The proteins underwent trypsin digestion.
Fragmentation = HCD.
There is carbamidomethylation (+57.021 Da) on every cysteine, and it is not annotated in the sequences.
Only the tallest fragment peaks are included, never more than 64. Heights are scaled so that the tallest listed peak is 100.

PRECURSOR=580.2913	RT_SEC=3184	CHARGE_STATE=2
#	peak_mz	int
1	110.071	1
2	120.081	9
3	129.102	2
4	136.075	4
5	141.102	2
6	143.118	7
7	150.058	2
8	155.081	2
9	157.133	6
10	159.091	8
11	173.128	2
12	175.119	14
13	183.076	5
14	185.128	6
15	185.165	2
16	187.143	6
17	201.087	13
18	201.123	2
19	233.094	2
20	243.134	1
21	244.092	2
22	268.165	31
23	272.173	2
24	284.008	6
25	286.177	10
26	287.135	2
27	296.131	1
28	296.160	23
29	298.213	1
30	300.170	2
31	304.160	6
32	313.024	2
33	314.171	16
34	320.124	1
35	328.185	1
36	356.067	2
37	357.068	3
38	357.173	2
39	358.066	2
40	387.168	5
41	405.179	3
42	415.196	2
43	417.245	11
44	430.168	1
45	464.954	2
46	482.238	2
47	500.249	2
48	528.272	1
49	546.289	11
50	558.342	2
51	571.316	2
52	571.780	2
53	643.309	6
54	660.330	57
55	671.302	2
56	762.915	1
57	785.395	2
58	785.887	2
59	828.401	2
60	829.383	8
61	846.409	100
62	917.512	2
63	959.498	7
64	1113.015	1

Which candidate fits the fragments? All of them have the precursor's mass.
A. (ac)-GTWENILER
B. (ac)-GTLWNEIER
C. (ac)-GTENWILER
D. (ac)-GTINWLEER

B = (ac)-GTLWNEIER. Matches among the b and y ions: 6 for A, 10 for B, 5 for C and 7 for D.

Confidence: confident, 99%
Labelled peaks: 159.091 is imm. W, 175.119 is y1, 183.076 is b2-H2O, 201.087 is b2, 243.134 is internal-EI, 244.092 is internal-NE, 286.177 is a3, 287.135 is y2-NH3, 296.160 is b3-H2O, 300.170 is internal-LW, 304.160 is y2, 314.171 is b3, 415.196 is y6-NH3++, 417.245 is y3, 482.238 is b4-H2O, 500.249 is b4, 528.272 is y4-H2O, 546.289 is y4, 571.780 is p-NH3++, 643.309 is y5-NH3, 660.330 is y5, 828.401 is y6-H2O, 829.383 is y6-NH3, 846.409 is y6, 959.498 is y7